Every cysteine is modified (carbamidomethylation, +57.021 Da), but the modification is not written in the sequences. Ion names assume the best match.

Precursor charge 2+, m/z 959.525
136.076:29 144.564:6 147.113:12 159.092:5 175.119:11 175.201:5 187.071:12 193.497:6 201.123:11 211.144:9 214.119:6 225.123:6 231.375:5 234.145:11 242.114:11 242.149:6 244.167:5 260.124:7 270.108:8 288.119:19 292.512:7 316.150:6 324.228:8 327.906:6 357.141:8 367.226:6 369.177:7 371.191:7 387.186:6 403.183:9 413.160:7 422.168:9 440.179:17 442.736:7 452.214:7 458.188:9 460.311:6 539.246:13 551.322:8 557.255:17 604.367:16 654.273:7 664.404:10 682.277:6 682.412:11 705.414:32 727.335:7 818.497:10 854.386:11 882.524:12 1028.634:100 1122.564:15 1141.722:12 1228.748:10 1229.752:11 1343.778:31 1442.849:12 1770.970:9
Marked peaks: 147.113 is y1, 187.071 is b2, 201.123 is internal TV, 211.144 is internal LP, 234.145 is y2, 260.124 is a3, 270.108 is b3-H2O, 288.119 is b3, 316.150 is internal TVD, 324.228 is internal LPL, 357.141 is b4-H2O, 403.183 is internal STVD, 458.188 is b5-H2O, 460.311 is y4, 557.255 is b6-H2O, 604.367 is y6, 705.414 is y7, 818.497 is y8, 1028.634 is y10, 1141.722 is y11, 1228.748 is y12, 1229.752 is y12 M+1, 1343.778 is y13, 1442.849 is y14
First choice: DATSTVDSLPLITGSIISK (99%)
Modifications: none; Formula: C83H144N20O31; Calculated monoisotopic mass: 1917.0306 Da; Intensity explained: 56%; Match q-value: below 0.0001; Measured neutral mass: 1917.035 Da; Order taken from the database: D1-A2, S4-T5, P10-L11, G14-S15

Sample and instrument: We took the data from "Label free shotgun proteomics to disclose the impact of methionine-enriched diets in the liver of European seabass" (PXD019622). The biological material was derived from Dicentrarchus labrax. The peptides come from proteins digested with trypsin. Instrument: Q Exactive.